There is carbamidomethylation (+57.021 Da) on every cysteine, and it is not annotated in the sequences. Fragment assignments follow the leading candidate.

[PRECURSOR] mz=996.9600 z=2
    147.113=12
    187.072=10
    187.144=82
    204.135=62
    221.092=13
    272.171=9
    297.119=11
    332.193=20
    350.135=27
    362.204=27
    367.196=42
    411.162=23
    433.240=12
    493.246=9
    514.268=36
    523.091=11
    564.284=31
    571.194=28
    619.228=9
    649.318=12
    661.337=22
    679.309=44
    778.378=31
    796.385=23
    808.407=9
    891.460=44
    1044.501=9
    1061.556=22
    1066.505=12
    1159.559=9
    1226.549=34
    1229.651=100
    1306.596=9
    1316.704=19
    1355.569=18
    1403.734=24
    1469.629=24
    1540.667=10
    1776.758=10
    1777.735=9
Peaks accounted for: y(1) (147.113), y(3) (362.204), y(4) (493.246), y(5) (564.284), y(6) (679.309), y(7) (778.378), y(8) (891.460), y(10) (1061.556), y(12) (1229.651), y(13) (1316.704), y(14) (1403.734), b(3)-H2O (297.119), b(4)-H2O (411.162), b(5)-H2O (571.194), DA internal (187.072)
Leading candidate: EANNCSSPAGILVDAMSQK with an M+1 precursor
Posterior probability: 0.90
Molecular formula: C80H134N24O31S2
Monoisotopic mass: 1990.9088 Da
Explained intensity: 45%
Bonds covered: 11 of 18
Protein: Signal transducer and activator of transcription 5A (STAT5A, P42229)
Location: 122-140
Protein's organism: Homo sapiens
Observed mass: 1991.905 Da (M+1 peak)

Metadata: This sample is of Homo sapiens origin. Cleavage enzyme: trypsin. Fragmentation | HCD.